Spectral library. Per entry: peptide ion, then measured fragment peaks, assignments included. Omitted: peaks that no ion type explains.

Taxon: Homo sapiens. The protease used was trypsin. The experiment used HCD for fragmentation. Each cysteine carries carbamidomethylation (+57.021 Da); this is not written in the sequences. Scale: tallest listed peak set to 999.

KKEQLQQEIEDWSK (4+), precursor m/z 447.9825
• 129.102 → 318 "b2++"
• 130.086 → 50 "y1-NH3"
• 147.113 → 177 "y1"
• 159.091 → 199 "imm(W)"
• 216.134 → 59 "y2-H2O"
• 234.145 → 410 "y2"
• 257.196 → 31 "b2"
• 368.231 → 30 "b3-H2O"
• 420.224 → 414 "y3"
• 497.273 → 36 "b4-NH3"
• 535.251 → 500 "y4"
• 627.382 → 46 "b5"
• 646.284 → 423 "y5-H2O"
• 664.292 → 999 "y5"
• 738.419 → 60 "b6-NH3"
• 755.438 → 48 "b6"
• 777.380 → 142 "y6"
Match probability: 99%

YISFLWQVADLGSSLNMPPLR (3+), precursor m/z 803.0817
• 120.080 → 25 "imm(F)"
• 136.075 → 186 "imm(Y)"
• 157.107 → 10 "y1-H2O"
• 158.091 → 14 "y1-NH3"
• 159.091 → 62 "imm(W)"
• 171.112 → 15 "int VA"
• 173.127 → 28 "int IS-CO"
• 175.118 → 171 "y1"
• 183.112 → 20 "int IS-H2O"
• 183.147 → 22 "int PL-CO"
• 195.111 → 11 "int PP"
• 200.138 → 13 "int QV-CO"
• 201.122 → 40 "int IS"
• 207.111 → 38 "int SF-CO"
• 211.142 → 19 "int PL"
• 228.132 → 31 "int QV"
• 229.116 → 19 "int DL"
• 235.106 → 47 "int SF"
• 241.656 → 39 "y4++"
• 249.158 → 246 "a2"
• 277.153 → 76 "b2"
• 286.137 → 36 "int VAD"
• 288.200 → 13 "y2"
• 299.169 → 12 "int QVA"
• 300.171 → 24 "int LW"
• 308.195 → 42 "int PPL"
• 330.179 → 45 "int ISF-H2O"
• 346.174 → 47 "b3-H2O"
• 348.189 → 69 "int ISF"
• 357.174 → 12 "int ADLG"
• 364.185 → 23 "b3"
• 368.228 → 23 "y3-NH3"
• 385.252 → 102 "y3"
• 414.197 → 31 "int QVAD"
• 428.227 → 16 "int LWQ"
• 464.297 → 45 "y4-H2O"
• 465.283 → 96 "y4-NH3"
• 482.305 → 999 "y4"
• 493.242 → 43 "b4-H2O"
• 511.253 → 39 "b4"
• 534.266 → 17 "int SFLW"
• 596.336 → 19 "a5"
• 606.321 → 15 "b5-H2O"
• 613.345 → 186 "y5"
• 624.334 → 37 "b5"
• 710.360 → 51 "y6-NH3"
• 727.386 → 298 "y6"
• 792.405 → 14 "b6-H2O"
• 810.417 → 27 "b6"
• 823.443 → 12 "y7-NH3"
• 840.469 → 77 "y7"
• 910.473 → 12 "y8-NH3"
• 927.502 → 52 "y8"
• 938.471 → 22 "b7"
• 1014.534 → 50 "y9"
• 1053.541 → 19 "y10-H2O"
• 1054.532 → 27 "y10-NH3"
• 1071.552 → 104 "y10"
• 1184.642 → 17 "y11"
• 1223.600 → 31 "b10"
• 1299.665 → 16 "y12"
• 1370.689 → 12 "y13"
Match probability: 99%

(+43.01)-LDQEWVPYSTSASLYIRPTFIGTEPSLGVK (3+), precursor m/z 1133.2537
• 101.072 → 18 "imm(Q)"
• 120.081 → 22 "imm(F)"
• 129.102 → 103 "a1"
• 130.086 → 16 "y1-NH3"
• 136.076 → 16 "imm(Y)"
• 147.113 → 36 "y1"
• 157.097 → 120 "b1"
• 159.092 → 28 "imm(W)"
• 185.092 → 13 "int PS"
• 197.129 → 14 "int VP"
• 201.123 → 16 "int SL"
• 233.128 → 33 "int PY-CO"
• 240.099 → 15 "int QE-H2O"
• 244.093 → 148 "int DQ"
• 258.108 → 144 "int QE"
• 261.123 → 16 "int PY"
• 272.124 → 95 "b2"
• 303.203 → 56 "y3"
• 316.128 → 25 "int EW"
• 348.156 → 13 "int PYS"
• 355.126 → 16 "int DQE-H2O"
• 355.198 → 16 "int PSLG"
• 373.135 → 325 "int DQE"
• 400.183 → 190 "b3"
• 415.198 → 12 "int EWV"
• 416.286 → 28 "y4"
• 444.187 → 43 "int QEW"
• 501.231 → 35 "a4"
• 511.212 → 36 "b4-H2O"
• 512.199 → 62 "b4-NH3"
• 529.225 → 999 "b4"
• 543.258 → 15 "int QEWV"
• 559.214 → 77 "int DQEW"
• 600.372 → 192 "y6"
• 687.308 → 52 "a5"
• 697.299 → 23 "b5-H2O"
• 698.276 → 47 "b5-NH3"
• 715.304 → 311 "b5"
• 729.417 → 16 "y7"
• 751.425 → 37 "y14++"
• 807.964 → 14 "y15++"
• 814.371 → 74 "b6"
• 887.483 → 35 "y9"
• 889.494 → 36 "y16++"
• 989.561 → 23 "y18++"
• 1000.567 → 15 "y10"
• 1025.076 → 18 "y19++"
• 1068.593 → 23 "y20++"
• 1119.111 → 32 "y21++"
• 1162.632 → 52 "y22++"
• 1244.171 → 19 "y23++"
• 1283.690 → 43 "y24-H2O++"
• 1292.696 → 892 "y24++"
• 1333.715 → 15 "y25-NH3++"
• 1342.221 → 140 "y25++"
• 1345.733 → 28 "y13"
• 1435.261 → 55 "y26++"
Match probability: 99%